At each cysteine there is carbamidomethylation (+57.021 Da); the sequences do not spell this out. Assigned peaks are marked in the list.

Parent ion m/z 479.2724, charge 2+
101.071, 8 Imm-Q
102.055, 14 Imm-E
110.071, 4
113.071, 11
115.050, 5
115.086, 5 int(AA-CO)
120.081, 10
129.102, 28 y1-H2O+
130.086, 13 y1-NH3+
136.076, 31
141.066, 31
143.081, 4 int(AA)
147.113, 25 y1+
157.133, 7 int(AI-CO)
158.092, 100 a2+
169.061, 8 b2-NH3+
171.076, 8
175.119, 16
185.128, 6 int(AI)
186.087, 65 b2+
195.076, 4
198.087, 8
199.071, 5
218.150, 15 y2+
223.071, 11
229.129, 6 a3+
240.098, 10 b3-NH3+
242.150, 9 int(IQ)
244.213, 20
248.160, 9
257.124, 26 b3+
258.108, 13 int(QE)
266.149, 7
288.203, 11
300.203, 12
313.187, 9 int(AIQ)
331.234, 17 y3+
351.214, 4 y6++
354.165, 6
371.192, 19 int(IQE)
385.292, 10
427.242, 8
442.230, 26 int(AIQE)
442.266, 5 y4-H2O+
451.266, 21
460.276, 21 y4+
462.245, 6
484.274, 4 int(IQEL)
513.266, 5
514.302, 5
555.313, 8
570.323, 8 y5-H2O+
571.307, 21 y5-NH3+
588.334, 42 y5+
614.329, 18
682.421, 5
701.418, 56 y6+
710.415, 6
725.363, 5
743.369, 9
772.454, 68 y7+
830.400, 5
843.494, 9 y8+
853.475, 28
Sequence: NAAIQELAK, 0.99
Modified residues: none
Elemental formula: C41H72N12O14
Calculated monoisotopic mass: 956.5291 Da
Mass error: +1.2 ppm
Intensity explained: 66%
Cleavages seen: 8 of 8
Measured neutral mass: 956.530 Da
Further peaks fit a co-eluting peptide: ESEYYIR (2+, m/z 480.23): y1+ 175.12, y2+ 288.20, y3+ 451.27, y4+ 614.33, y5+ 743.37, y6+ 830.40

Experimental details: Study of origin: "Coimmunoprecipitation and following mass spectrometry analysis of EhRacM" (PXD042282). Sample: Entamoeba histolytica HM-1:IMSS. Conditions of this sample: strain: HM-1:IMSS; material: trophozoites; genotype: empty vector (pEhEx-HA mock); treatment: DSP crosslinking; medium: BIS medium; extract: anti-HA co-immunoprecipitation eluate. Peptides were generated by digestion with trypsin. Mass spectrometer: Orbitrap Fusion Lumos.